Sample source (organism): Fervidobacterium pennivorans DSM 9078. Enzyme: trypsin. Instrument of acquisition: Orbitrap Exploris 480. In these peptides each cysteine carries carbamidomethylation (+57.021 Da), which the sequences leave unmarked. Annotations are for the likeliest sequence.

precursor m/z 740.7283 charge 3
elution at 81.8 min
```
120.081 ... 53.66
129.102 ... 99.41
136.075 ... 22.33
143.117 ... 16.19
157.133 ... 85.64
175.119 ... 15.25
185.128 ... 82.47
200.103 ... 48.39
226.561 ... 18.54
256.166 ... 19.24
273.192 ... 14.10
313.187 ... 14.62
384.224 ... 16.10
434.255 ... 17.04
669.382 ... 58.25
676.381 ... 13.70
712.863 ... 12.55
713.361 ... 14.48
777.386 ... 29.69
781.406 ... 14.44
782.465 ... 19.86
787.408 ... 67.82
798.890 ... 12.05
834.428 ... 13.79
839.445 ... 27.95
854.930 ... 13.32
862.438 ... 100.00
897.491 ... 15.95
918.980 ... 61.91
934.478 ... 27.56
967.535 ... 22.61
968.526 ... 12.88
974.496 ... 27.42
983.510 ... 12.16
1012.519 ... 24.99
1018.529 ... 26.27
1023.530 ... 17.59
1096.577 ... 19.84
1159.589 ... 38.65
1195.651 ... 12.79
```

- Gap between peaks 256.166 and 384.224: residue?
  Taking the difference yields 128.058, in agreement with glutamine (Q), residue mass 128.059.

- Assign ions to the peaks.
  129.102 y1-H2O | 136.075 imm Y | 157.133 a2 | 185.128 b2 | 200.103 internal-AQ | 256.166 b3 | 313.187 internal-LAQ | 384.224 b4 | 434.255 y3 | 676.381 y5 | 712.863 y11^2 | 713.361 y11^2 13C | 777.386 y12^2 | 839.445 y6 | 862.438 y14^2 | 918.980 y15^2 | 967.535 y7 | 974.496 y16-NH3^2 | 1018.529 y17^2 | 1096.577 y8 | 1195.651 y9

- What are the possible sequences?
  ALAQLGIENDVEKYLEMRK
Posterior probability: 99%

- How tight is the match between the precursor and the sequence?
  From the calculated m/z, 740.7279, an error of +0.5 ppm follows.

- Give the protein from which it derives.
  Transketolase (Ferpe_1960, H9UER5), residues 263 to 281.

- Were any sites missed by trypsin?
  The missed-cleavage count is 2, with no cut after K13 and R18.